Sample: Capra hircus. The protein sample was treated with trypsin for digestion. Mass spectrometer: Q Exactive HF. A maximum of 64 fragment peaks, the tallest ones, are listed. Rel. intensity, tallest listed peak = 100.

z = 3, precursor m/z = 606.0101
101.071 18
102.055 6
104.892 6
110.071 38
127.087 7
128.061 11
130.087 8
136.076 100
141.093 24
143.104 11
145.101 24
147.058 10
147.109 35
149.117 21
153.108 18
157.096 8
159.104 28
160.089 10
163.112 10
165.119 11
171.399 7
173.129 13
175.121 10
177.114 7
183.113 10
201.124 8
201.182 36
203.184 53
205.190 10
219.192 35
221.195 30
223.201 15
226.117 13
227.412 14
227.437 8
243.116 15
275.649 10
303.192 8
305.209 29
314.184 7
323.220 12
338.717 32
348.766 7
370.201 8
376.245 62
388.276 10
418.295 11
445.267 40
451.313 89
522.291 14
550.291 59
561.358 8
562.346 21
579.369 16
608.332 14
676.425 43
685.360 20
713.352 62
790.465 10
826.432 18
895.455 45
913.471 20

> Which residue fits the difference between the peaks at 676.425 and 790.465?
The residue mass of asparagine (N) is 114.043, which matches the gap of 114.040.

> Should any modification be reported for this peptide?
Yes. On the peptide: an iTRAQ 8-plex tag on the N-terminus, propionamide on C2 and an iTRAQ 8-plex tag on K10.

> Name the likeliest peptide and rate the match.
[+304.2054]-AC[+71.0371]YLSINPQK[+304.2054] (0.90)

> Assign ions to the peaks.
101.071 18 Q immonium
102.055 6 unassigned
104.892 6 unassigned
110.071 38 unassigned
127.087 7 unassigned
128.061 11 unassigned
130.087 8 unassigned
136.076 100 Y immonium
141.093 24 unassigned
143.104 11 unassigned
145.101 24 unassigned
147.058 10 unassigned
147.109 35 unassigned
149.117 21 unassigned
153.108 18 unassigned
157.096 8 unassigned
159.104 28 unassigned
160.089 10 unassigned
163.112 10 unassigned
165.119 11 unassigned
171.399 7 unassigned
173.129 13 unassigned
175.121 10 unassigned
177.114 7 unassigned
183.113 10 unassigned
201.124 8 unassigned
201.182 36 unassigned
203.184 53 unassigned
205.190 10 unassigned
219.192 35 unassigned
221.195 30 unassigned
223.201 15 unassigned
226.117 13 internal PQ
227.412 14 unassigned
227.437 8 unassigned
243.116 15 unassigned
275.649 10 unassigned
303.192 8 unassigned
305.209 29 intact tag
314.184 7 unassigned
323.220 12 unassigned
338.717 32 y3(2+)
348.766 7 unassigned
370.201 8 unassigned
376.245 62 b1
388.276 10 unassigned
418.295 11 unassigned
445.267 40 unassigned
451.313 89 y1
522.291 14 a2
550.291 59 b2
561.358 8 y2-18
562.346 21 y2-17
579.369 16 y2
608.332 14 unassigned
676.425 43 y3
685.360 20 a3
713.352 62 b3
790.465 10 y4
826.432 18 b4
895.455 45 b5-18
913.471 20 b5

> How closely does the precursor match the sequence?
A theoretical m/z of 606.0131 puts the error at -4.9 ppm.

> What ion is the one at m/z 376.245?
m/z 376.245 corresponds to b1, i.e. the first residue (A), charge 1+.

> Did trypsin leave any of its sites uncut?
It has none.